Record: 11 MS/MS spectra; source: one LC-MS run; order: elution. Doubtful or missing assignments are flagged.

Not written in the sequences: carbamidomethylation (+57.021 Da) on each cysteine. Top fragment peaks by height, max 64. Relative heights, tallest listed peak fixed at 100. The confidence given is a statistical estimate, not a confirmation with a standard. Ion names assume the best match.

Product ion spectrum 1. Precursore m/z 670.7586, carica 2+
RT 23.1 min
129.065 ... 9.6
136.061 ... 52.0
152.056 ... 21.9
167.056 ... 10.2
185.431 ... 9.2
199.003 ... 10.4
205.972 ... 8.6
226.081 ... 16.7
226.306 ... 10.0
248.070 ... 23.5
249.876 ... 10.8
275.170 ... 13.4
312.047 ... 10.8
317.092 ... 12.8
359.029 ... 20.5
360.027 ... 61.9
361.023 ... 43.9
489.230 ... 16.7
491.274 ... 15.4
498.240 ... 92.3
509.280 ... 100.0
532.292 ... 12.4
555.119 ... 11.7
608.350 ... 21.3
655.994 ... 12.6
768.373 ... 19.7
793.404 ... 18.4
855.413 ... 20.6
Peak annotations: {"509.280": "y5", "498.240": "y10-H3PO4++", "248.070": "b2", "608.350": "y6", "855.413": "y8", "768.373": "y7", "275.170": "y3", "317.092": "b3-H3PO4", "555.119": "b5-H2O", "129.065": "int GA"}
Rank 1: SCS[+79.9663]ASCVPHGAK (confidence 0.98)

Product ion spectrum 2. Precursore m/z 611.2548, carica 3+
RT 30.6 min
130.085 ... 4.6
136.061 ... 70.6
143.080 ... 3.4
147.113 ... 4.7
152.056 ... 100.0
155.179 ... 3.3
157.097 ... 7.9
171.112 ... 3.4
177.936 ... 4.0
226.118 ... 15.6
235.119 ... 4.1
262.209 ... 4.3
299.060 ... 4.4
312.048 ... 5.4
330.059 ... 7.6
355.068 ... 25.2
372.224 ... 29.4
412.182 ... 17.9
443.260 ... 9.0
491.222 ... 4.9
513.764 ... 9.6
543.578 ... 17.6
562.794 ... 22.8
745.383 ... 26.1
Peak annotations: {"372.224": "y3", "745.383": "y7", "412.182": "b5-H3PO4", "513.764": "y10-H3PO4++", "443.260": "y4", "147.113": "y1", "130.085": "y1-NH3"}
Rank 1: S[+79.9663]PGSTPTT[+79.9663]PTSSQAPQK (confidence 0.50); else SPGST[+79.9663]PTT[+79.9663]PTSSQAPQK (confidence 0.20); else SPGS[+79.9663]TPTT[+79.9663]PTSSQAPQK (confidence 0.10)
The peaks do not settle the modification site.

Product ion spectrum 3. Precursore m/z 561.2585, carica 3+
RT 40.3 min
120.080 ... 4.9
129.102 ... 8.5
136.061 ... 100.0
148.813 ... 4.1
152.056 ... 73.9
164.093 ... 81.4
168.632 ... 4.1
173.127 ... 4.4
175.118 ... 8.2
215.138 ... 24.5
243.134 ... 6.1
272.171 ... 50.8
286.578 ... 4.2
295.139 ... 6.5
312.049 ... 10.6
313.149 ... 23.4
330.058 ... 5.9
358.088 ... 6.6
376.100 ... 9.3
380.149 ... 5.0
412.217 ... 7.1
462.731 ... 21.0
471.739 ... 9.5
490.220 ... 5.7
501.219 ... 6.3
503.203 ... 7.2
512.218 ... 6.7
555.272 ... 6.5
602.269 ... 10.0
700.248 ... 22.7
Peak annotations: {"272.171": "y2", "215.138": "a2", "313.149": "int PTN", "700.248": "y5", "602.269": "y5-H3PO4", "175.118": "y1", "412.217": "int PTNV", "555.272": "b5", "295.139": "int PTN-H2O", "501.219": "y4-H3PO4", "243.134": "b2"}
Rank 1: LEPTNVQTVTCS[+79.9663]PR (confidence 0.85)

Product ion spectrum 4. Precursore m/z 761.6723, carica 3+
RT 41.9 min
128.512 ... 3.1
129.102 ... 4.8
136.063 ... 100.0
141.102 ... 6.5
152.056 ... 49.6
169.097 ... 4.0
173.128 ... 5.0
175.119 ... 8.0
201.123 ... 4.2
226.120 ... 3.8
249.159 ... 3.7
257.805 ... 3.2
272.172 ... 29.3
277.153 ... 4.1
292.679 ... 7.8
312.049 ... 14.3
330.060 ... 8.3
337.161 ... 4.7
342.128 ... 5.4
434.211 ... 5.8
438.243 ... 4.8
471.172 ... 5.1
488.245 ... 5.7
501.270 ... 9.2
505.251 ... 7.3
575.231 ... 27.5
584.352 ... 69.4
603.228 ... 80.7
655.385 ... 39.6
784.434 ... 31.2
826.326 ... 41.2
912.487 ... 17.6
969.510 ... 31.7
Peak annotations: {"603.228": "b5", "584.352": "y6", "826.326": "b8-H2O", "655.385": "y7", "969.510": "y11", "784.434": "y8", "575.231": "a5", "912.487": "y10", "175.119": "y1", "292.679": "y6++", "505.251": "b5-H3PO4", "141.102": "int PA-CO", "434.211": "b4-H3PO4", "342.128": "b6-NH3++", "471.172": "int PDEE", "337.161": "b3-H3PO4", "169.097": "int PA", "226.120": "int APG"}
Rank 1: [-17.0265]-QRS[+79.9663]PAPGSPDEEGGAEAPAAGIR (confidence 0.90)

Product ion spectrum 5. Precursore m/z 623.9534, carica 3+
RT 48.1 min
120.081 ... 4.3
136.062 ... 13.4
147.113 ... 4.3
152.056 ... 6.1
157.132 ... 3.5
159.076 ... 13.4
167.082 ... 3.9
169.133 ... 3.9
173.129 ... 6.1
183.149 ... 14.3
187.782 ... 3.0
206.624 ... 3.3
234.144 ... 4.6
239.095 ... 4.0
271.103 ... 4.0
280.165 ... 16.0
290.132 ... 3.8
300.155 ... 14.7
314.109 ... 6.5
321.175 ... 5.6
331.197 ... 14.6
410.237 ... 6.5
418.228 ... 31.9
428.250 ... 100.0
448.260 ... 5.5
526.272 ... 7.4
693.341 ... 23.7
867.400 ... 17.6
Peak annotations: {"418.228": "y4", "693.341": "y7", "867.400": "y9", "159.076": "a2", "526.272": "y11++", "321.175": "y3", "234.144": "y2", "147.113": "y1"}
Rank 1: DAPIS[+79.9663]PASIASSSSTPSSK (confidence 0.70); else DAPISPAS[+79.9663]IASSSSTPSSK (confidence 0.15)
The peaks do not settle the modification site.

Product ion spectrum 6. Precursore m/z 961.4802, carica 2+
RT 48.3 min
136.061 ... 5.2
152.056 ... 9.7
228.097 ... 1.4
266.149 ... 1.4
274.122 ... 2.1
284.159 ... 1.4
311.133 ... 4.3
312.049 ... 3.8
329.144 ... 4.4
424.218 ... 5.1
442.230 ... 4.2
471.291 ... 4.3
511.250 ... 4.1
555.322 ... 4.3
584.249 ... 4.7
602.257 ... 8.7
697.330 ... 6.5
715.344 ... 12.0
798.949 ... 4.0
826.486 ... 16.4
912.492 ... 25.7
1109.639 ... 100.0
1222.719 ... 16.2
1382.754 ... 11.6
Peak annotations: {"1109.639": "y11", "912.492": "precursor-H3PO4++", "826.486": "y8", "1222.719": "y12", "715.344": "b7-H3PO4", "1382.754": "y13", "602.257": "b6-H3PO4", "329.144": "b4-H3PO4", "471.291": "y4", "555.322": "y11++", "442.230": "b5-H3PO4", "798.949": "y15++", "274.122": "int LC", "228.097": "b3-H3PO4", "266.149": "int PSV-H2O", "284.159": "int PSV"}
Rank 1: SAS[+79.9663]TLCLPSVGAARPQVK (confidence 0.50); else S[+79.9663]ASTLCLPSVGAARPQVK (confidence 0.35)
The peaks do not settle the modification site.

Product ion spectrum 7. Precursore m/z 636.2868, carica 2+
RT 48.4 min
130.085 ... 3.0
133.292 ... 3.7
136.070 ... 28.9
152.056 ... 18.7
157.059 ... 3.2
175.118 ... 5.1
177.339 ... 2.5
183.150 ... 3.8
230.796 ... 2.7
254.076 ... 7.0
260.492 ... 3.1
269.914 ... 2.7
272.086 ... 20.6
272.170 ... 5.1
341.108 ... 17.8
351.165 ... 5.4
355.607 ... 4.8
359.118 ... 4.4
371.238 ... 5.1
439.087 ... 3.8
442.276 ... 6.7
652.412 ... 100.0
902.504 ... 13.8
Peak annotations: {"652.412": "y6", "272.086": "b3-H3PO4", "902.504": "y8", "442.276": "y4", "371.238": "y3", "175.118": "y1", "359.118": "b4-H3PO4", "439.087": "b4-H2O", "157.059": "b2-H3PO4"}
Rank 1: SS[+79.9663]DSYPLAPVR (confidence 0.50); else S[+79.9663]SDSYPLAPVR (confidence 0.45)
The peaks do not settle the modification site.

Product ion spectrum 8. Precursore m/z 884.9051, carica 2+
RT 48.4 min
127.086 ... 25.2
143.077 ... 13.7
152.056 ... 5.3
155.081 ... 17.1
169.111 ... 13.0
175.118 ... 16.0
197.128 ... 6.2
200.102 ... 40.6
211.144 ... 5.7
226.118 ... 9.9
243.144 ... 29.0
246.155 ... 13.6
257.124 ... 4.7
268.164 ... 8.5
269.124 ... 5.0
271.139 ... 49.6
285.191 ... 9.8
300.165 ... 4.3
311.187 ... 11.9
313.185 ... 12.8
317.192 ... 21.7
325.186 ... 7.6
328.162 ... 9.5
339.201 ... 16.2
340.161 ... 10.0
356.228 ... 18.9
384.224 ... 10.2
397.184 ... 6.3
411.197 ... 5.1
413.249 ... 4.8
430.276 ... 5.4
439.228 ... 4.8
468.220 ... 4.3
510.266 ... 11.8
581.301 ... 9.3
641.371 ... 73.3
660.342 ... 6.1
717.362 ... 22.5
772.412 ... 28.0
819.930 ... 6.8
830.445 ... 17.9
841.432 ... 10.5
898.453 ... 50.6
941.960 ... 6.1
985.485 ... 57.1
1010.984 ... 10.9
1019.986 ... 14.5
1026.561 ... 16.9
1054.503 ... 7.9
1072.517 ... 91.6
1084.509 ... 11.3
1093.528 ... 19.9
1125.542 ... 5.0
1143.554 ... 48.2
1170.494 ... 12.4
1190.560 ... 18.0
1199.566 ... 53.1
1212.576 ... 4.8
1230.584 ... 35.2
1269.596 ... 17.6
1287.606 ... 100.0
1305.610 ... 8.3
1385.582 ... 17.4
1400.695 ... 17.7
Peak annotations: {"1287.606": "y14-H3PO4", "1072.517": "y11-H3PO4", "641.371": "y6", "985.485": "y10-H3PO4", "898.453": "y9-H3PO4", "271.139": "b4", "1143.554": "y12-H3PO4", "200.102": "b3", "1230.584": "y13-H3PO4", "243.144": "a4", "772.412": "y7", "317.192": "y3", "356.228": "a5", "1400.695": "y15-H3PO4", "1385.582": "y14", "175.118": "y1", "246.155": "y2", "313.185": "int AGAL", "1170.494": "y11", "510.266": "b7-H2O", "841.432": "y8-H3PO4", "384.224": "b5", "581.301": "b8-H2O", "325.186": "int PNL", "430.276": "y4", "413.249": "y4-NH3", "300.165": "y3-NH3"}
Rank 1: AAGALGSASSGS[+79.9663]MPNLAAR (confidence 0.99)

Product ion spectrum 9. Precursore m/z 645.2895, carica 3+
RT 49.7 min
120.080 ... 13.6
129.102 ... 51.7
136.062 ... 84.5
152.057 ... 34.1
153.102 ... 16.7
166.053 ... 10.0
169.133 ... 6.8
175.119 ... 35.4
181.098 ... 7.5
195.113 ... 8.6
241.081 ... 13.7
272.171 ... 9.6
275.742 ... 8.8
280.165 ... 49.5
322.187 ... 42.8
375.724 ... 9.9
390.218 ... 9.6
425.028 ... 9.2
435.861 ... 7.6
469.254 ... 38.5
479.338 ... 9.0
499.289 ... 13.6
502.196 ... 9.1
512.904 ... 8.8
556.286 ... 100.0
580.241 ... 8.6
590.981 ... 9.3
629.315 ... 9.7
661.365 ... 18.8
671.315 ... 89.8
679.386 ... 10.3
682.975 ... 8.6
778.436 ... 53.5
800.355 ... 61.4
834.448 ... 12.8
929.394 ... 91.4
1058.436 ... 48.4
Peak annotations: {"556.286": "y4", "929.394": "y7", "671.315": "y5", "800.355": "y6", "778.436": "b8-H3PO4", "280.165": "b3-H3PO4", "1058.436": "y8", "322.187": "y2", "469.254": "y3", "175.119": "y1", "120.080": "Imm-F", "181.098": "b2-H3PO4"}
Rank 1: T[+79.9663]PVKPSSVEEEDSFFR (confidence 0.98)

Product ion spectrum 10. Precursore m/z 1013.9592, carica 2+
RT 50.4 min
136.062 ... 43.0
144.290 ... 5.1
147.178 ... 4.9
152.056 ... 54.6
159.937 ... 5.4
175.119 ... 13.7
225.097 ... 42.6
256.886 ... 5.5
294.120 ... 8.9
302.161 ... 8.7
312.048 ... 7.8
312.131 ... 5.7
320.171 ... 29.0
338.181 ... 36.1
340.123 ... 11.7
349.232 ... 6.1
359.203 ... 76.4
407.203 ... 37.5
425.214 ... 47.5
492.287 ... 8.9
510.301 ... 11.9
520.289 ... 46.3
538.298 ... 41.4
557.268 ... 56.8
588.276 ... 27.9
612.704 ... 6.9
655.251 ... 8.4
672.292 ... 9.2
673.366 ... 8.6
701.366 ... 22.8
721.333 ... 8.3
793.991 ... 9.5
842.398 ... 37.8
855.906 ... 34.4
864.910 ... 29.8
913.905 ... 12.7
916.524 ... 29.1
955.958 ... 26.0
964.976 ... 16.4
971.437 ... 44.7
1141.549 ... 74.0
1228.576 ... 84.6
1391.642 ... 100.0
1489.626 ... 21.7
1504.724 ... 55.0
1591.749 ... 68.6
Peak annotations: {"1391.642": "y13-H3PO4", "1228.576": "y12-H3PO4", "359.203": "y3", "1141.549": "y11-H3PO4", "1591.749": "y15-H3PO4", "557.268": "y5-H3PO4", "1504.724": "y14-H3PO4", "425.214": "b4", "520.289": "b5-H2O", "971.437": "y9-H3PO4", "225.097": "int SH", "538.298": "b5", "842.398": "y8-H3PO4", "407.203": "b4-H2O", "338.181": "b3", "864.910": "y16-H3PO4++", "320.171": "b3-H2O", "701.366": "b6", "1489.626": "y13", "964.976": "precursor-H3PO4++", "175.119": "y1", "913.905": "y16++", "510.301": "a5", "672.292": "y6-H3PO4", "294.120": "int SHS-H2O", "673.366": "a6", "655.251": "y5", "312.131": "int SHS"}
Rank 1: ISHSLYSGIEGLDES[+79.9663]PSR (confidence 0.98)

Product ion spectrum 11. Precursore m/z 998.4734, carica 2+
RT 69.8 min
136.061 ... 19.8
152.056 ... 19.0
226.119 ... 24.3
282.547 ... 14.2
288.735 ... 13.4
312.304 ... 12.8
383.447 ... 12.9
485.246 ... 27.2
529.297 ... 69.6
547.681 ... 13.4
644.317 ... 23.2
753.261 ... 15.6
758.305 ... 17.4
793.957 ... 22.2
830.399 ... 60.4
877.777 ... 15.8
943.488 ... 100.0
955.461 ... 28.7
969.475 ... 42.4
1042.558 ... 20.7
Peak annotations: {"943.488": "y8", "529.297": "y5", "830.399": "y7", "955.461": "b10-H3PO4", "644.317": "y6", "1042.558": "y9"}
Rank 1: ISVGSDS[+79.9663]DLVIWDPDAVK (confidence 0.35); else ISVGS[+79.9663]DSDLVIWDPDAVK (confidence 0.30); else IS[+79.9663]VGSDSDLVIWDPDAVK (confidence 0.20)
The peaks do not settle the modification site.

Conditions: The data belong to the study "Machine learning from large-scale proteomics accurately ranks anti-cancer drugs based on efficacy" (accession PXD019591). Organism(s): Homo sapiens. The sample: material: cancer cell line. Enzyme: trypsin. Measurements were performed with Q Exactive Plus as the instrument.